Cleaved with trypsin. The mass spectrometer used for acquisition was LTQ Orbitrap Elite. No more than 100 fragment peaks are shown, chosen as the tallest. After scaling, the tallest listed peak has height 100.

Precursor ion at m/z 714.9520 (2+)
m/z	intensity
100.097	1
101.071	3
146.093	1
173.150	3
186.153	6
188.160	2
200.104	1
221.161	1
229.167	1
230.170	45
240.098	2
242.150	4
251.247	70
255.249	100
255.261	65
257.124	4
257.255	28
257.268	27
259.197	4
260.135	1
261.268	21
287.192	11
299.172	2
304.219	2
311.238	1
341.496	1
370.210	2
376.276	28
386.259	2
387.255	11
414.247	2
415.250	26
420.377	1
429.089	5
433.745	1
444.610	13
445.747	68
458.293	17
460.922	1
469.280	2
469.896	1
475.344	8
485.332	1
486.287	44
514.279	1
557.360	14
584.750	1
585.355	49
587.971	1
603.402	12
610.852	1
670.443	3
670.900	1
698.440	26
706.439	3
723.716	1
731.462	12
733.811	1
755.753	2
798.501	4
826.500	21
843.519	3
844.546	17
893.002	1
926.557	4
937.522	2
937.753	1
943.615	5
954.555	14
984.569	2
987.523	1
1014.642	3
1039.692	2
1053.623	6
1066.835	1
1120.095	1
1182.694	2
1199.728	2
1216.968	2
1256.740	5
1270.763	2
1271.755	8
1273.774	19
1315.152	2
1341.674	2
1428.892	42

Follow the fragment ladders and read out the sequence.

A precursor at m/z 714.9520 with charge 2+ means a neutral mass of 1427.889 Da.

y-ion series, C-terminus onward, starting at 19.018 (water plus a proton):
y1 376.276: +357.258 = K(+229.16)
y2 475.344: +99.068 = V
y3 603.402: +128.058 = Q
y4 731.462: +128.060 = Q
y5 844.546: +113.084 = L/I
y6 943.615: +99.069 = V
y7 1014.642: +71.027 = A
The last y ion falls 414.25 short of MH+, which corresponds to a gap that fits A + N, or G + Q, after taking off the terminal +229.16 (order open)

The b ions, taken from the N-terminus, build up from a proton (1.007):
b1 287.192: +286.185 = G with the terminal +229.16
b2 415.250: +128.058 = Q
b3 486.287: +71.037 = A
b4 585.355: +99.068 = V
b5 698.440: +113.085 = L/I
b6 826.500: +128.060 = Q
b7 954.555: +128.055 = Q
b8 1053.623: +99.068 = V
From the last b ion to the whole peptide (MH+ - H2O): 357.26 = K(+229.16)

The peptide in the match is [TMT6plex]-GQAVLQQVK[TMT6plex], at 1427.887 Da by calculation. The steps do not tell L from I, so the letters chosen there are not shown by the ladders.

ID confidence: 99%
Peaks accounted for:
101.07: imm Q
230.17: cleaved tag
259.20: a1
287.19: b1
299.17: int(QAV)
370.21: int(LQQ)
376.28: y1
387.26: a2
415.25: b2
458.29: a3
469.28: int(VLQQ)
475.34: y2
486.29: b3
557.36: a4
585.36: b4
603.40: y3
670.44: a5
698.44: b5
706.44: prec-17(2+)
731.46: y4
798.50: a6
826.50: b6
844.55: y5
926.56: a7
937.52: b7-17
943.62: y6
954.56: b7
1014.64: y7
1053.62: b8
1428.89: prec